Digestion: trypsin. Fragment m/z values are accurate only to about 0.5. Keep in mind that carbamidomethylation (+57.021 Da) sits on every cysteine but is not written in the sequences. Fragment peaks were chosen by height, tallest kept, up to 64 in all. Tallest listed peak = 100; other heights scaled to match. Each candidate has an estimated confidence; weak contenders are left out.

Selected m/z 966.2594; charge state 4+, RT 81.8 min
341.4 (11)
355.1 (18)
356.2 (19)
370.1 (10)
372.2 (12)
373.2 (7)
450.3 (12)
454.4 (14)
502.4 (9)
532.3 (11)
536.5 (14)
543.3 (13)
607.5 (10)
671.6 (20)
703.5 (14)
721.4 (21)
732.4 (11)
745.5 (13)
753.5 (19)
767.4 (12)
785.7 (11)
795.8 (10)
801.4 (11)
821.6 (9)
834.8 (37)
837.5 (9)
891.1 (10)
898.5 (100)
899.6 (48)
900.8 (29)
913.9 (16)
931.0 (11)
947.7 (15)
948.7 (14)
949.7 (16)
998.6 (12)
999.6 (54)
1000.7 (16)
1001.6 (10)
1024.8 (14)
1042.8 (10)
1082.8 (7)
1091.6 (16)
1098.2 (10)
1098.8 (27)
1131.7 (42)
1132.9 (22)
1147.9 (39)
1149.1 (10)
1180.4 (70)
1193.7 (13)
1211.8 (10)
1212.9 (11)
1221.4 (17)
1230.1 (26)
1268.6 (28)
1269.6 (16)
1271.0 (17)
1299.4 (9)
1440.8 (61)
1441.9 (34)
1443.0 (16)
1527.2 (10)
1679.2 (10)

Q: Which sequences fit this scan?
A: VLAAVYKALSDHHVYLEGTLLKPNMVTPGHACTQK - 99%

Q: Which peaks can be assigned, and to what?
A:
m/z 454.4: b5
m/z 536.5: y4
m/z 607.5: y5
m/z 703.5: b13²⁺
m/z 745.5: b7
m/z 801.4: y7
m/z 834.8: b15²⁺ or b23-H2O³⁺
m/z 891.1: b16²⁺
m/z 898.5: y8
m/z 899.6: y8 13C
m/z 998.6: b10-H2O
m/z 999.6: y9
m/z 1000.7: y9 13C
m/z 1098.2: y20²⁺
m/z 1131.7: b11
m/z 1132.9: b11 13C
m/z 1147.9: b21²⁺
m/z 1211.8: b22²⁺
m/z 1440.8: y13
m/z 1441.9: y13 13C

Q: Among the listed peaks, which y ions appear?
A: y4, y5, y7, y8, y9, y13 and y20.

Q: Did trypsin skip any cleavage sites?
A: Count: 1. Location: after K7.

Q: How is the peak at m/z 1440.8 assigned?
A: The annotation at m/z 1440.8 is y13, which stands for the last 13 residues (PNMVTPGHACTQK), charge 1+.

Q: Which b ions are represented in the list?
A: b5, b7, b11, b13, b16, b21 and b22.